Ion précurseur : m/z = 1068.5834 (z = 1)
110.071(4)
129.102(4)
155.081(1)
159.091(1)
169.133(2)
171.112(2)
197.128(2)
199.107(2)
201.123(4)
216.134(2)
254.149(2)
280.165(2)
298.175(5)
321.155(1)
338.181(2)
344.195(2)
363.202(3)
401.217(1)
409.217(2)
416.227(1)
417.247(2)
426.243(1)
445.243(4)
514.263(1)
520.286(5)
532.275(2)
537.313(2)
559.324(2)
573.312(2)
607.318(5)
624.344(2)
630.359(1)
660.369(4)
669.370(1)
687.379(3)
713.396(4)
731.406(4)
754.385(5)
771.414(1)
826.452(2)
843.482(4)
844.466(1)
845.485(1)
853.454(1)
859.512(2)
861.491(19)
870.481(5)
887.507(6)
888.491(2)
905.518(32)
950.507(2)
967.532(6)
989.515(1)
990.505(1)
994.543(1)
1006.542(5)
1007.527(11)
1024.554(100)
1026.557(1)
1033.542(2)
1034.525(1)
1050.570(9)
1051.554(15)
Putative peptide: TPVFSKARY
Assignment confidence: very high, 99%
Monoisotopic mass: 1067.5764 Da; Intensity explained: 33%; Bond coverage: 8 of 8; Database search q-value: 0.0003; Protein: Large ribosomal subunit protein uL5 (RPL11, P62913); Residues the ladder does not order: none
Peaks accounted for:
a2 171.112
b2 199.107
b3 298.175
y2 338.181
internal PVF 344.195
internal FSK 363.202
y3 409.217
a4 417.247
b4 445.243
b5-H2O 514.263
y4-NH3 520.286
b5 532.275
y4 537.313
internal PVFSK 559.324
y5-NH3 607.318
y5 624.344
internal PVFSKA 630.359
b6 660.369
b7-H2O 713.396
b7 731.406
y6-NH3 754.385
y6 771.414
y7-NH3 853.454
a8 859.512
y7 870.481
b8 887.507
y8-NH3 950.507
y8 967.532
precursor-H2O 1050.570
precursor-NH3 1051.554

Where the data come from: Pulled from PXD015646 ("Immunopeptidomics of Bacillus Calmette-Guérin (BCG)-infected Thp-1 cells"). The study looks for mycobacterial peptides presented by HLA molecules on THP-1 macrophages infected with BCG, to find new tuberculosis vaccine antigens. HLA class I (W6/32) peptides were eluted from infected cells under several conditions (live or heat-killed BCG, with or without IFN-gamma plus anti-IL10, harvested at 1 or 7 days). Each sample was split into two HPLC fraction pools. The sample: organism: Homo sapiens infected with Mycobacterium bovis BCG; strain: THP-1; material: macrophage-like cells (PMA-differentiated); treatment: infection with BCG-GFP; extract: HLA class I-bound peptides (W6/32 immunoprecipitation); fraction: pooled odd HPLC fractions. Note that the peptides were measured with no protease digestion. The experiment used Orbitrap Fusion Lumos as its mass spectrometer.